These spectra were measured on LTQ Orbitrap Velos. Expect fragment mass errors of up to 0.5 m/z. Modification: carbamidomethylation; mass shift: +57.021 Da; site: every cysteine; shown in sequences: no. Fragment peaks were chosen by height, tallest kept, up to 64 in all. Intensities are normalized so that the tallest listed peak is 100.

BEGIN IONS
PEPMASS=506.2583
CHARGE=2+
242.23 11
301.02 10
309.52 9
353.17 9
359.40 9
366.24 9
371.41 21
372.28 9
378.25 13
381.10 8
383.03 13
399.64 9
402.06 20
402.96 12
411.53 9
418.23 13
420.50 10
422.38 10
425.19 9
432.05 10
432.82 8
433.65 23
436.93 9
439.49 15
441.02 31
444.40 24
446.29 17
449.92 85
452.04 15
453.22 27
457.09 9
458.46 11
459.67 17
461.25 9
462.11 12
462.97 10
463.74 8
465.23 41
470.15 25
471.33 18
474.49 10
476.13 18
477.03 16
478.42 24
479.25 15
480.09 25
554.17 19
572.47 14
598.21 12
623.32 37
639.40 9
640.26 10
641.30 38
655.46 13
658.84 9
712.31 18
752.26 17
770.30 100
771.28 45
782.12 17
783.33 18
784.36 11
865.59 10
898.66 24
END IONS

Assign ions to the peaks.
641.30 -> y5, 770.30 -> y6, 449.92 -> y7 2+, 242.23 -> b2, 371.41 -> b3, 470.15 -> b4, 752.26 -> b6, 353.17 -> b3-H2O, 453.22 -> b4-NH3, 771.28 -> y6 iso1

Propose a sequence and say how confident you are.
IKEVS[+79.9663]DIK
Confidence: 0.98
Lower-ranked matches: none in contention